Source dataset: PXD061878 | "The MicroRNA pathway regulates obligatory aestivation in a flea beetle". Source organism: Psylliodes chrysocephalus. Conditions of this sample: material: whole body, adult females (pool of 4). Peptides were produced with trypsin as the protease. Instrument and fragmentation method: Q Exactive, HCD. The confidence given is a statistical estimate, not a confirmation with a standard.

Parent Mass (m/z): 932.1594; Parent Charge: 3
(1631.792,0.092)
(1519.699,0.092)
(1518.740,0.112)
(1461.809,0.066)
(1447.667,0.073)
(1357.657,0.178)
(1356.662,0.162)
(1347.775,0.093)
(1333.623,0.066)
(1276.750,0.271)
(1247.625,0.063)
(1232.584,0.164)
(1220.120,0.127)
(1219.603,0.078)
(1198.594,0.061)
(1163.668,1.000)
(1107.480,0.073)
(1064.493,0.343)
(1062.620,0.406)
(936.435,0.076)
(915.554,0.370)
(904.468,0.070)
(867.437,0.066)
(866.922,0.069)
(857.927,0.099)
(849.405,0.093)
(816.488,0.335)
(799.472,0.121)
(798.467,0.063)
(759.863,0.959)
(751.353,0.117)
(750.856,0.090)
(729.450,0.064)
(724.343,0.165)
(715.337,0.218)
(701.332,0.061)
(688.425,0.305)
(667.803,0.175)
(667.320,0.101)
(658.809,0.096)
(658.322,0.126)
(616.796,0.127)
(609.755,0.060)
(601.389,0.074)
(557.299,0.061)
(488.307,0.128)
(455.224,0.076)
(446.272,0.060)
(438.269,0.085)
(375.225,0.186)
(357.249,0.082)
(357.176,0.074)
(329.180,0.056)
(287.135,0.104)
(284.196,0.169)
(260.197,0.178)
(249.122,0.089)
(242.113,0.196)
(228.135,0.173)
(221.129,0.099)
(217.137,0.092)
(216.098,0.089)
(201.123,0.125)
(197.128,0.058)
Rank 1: ALVQEEEHQPATNAITFVQSLLDLK
ID confidence: firm
Modified residues: none; Precursor mass error: +0.5 ppm; Matched intensity: 78%; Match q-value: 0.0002; Protein: Cullin family profile domain-containing protein (PSYICH_LOCUS5589, A0A9P0CU07); Organism: Psylliodes chrysocephalus; Order not shown by the fragments: A1-V3, Q4-H8, P10-A11, L24-K25
Peaks accounted for:
y10+ 1163.67
b14++ 759.86
y9+ 1062.62
y8+ 915.55
b9+ 1064.49
y7+ 816.49
y6+ 688.43
y11+ 1276.75
b13-H2O++ 715.34
y3+ 375.23
y2+ 260.20
internal-VQ 228.14
b3+ 284.20
b13++ 724.34
b11+ 1232.58
y4+ 488.31
b11++ 616.80
b12-H2O++ 658.32
internal-SL 201.12
b14-NH3++ 751.35
b14+ 1518.74
internal-ATN 287.14
b12++ 667.32
b16-H2O++ 857.93
internal-TF-CO 221.13
b12-NH3++ 658.81
y12+ 1347.78
b15+ 1631.79
b14-H2O++ 750.86
internal-TN 216.10
internal-TF 249.12
b8+ 936.44
internal-PATNA 455.22
y5+ 601.39
internal-VQE 357.18
b13+ 1447.67
b16++ 866.92
b12+ 1333.62
y13+ 1461.81
y7-H2O+ 798.47
y22-NH3++ 1247.63
internal-QSL 329.18